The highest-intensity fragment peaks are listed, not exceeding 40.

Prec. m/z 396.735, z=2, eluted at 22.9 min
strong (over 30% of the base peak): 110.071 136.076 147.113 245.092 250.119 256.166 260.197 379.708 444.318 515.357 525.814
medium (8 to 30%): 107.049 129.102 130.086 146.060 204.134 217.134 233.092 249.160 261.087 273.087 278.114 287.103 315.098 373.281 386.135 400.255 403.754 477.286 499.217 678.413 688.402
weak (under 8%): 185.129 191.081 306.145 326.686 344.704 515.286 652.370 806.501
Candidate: NYAALLK
Probability: 99%
Formula: C37H61N9O10; Calculated mass: 791.4541 Da; Share of listed intensity explained: 58%; Backbone bonds with an ion: 6 of 6; Protein: F0F1-type ATP synthase delta subunit-like protein (Amuc_0509, B2UNX7); Protein's organism: Akkermansia muciniphila; Neutral mass: 791.455 Da; Residues the ladder does not order: none
Fragment annotation: 515.357: y5; 250.119: a2; 444.318: y4; 136.076: immonium Y; 260.197: y2; 147.113: y1; 256.166: internal AAL; 129.102: y1-H2O; 373.281: y3; 678.413: y6; 130.086: y1-NH3; 278.114: b2; 261.087: b2-NH3; 306.145: internal YAA; 185.129: internal AL

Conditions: Species of origin: Akkermansia muciniphila ATCC BAA-835. Enzymatic digestion was performed using trypsin. Acquisition: HCD on Orbitrap Exploris 480.